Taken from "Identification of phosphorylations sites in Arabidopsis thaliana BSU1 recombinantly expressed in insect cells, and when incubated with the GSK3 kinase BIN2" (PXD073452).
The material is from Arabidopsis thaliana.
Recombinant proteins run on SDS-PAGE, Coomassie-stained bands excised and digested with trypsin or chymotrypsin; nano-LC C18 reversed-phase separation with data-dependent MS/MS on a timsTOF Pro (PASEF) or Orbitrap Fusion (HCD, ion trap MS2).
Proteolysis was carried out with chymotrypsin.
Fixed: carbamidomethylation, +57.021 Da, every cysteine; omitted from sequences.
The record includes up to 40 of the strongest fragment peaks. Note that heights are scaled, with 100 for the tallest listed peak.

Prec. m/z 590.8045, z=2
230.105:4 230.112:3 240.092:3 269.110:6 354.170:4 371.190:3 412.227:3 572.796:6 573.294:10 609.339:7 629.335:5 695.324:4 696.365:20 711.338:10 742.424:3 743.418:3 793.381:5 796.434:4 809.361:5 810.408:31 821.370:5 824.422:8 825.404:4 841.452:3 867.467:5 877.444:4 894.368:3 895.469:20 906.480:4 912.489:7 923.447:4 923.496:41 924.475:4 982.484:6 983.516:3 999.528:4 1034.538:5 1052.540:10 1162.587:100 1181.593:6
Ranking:
- QELNSRLASY | 99%
Chemical formula: C50H81N15O18 | Precursor mass error: +5.1 ppm | Matched intensity: 52% | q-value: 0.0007 | Specificity: one end was not made by the enzyme
Peak labels: 230.112 -> a2, 269.110 -> y2, 354.170 -> b3-NH3, 371.190 -> b3, 412.227 -> b7-H2O(2+), 609.339 -> y5, 696.365 -> y6, 711.338 -> b6-NH3, 793.381 -> y7-NH3, 810.408 -> y7, 824.422 -> b7-NH3, 841.452 -> b7, 895.469 -> b8-NH3, 906.480 -> y8-NH3, 912.489 -> b8, 923.496 -> y8, 982.484 -> b9-NH3, 999.528 -> b9, 1034.538 -> y9-H2O, 1052.540 -> y9